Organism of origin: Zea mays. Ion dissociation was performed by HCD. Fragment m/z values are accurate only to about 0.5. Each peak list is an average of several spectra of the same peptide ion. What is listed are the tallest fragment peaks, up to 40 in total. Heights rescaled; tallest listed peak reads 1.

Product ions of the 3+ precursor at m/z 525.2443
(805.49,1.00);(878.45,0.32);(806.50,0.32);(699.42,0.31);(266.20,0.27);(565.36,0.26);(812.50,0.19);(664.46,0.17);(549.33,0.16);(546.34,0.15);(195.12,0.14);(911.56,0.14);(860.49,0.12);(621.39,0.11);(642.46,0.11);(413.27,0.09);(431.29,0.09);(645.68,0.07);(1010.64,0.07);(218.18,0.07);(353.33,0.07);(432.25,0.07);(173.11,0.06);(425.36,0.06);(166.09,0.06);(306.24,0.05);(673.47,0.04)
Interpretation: KHPWFDGTDWER
Est. probability: 0.90
Mods: none
Calculated monoisotopic mass: 1572.7110 Da
Explained intensity: 18%
Backbone bonds with an ion: 3 of 11
Residues whose order the peaks leave open: K1-H2, P3-W4, D6-R12
Matched peaks: {"y7": 878.45, "b2": 266.20, "b4": 549.33, "y10-H2O^2": 645.68}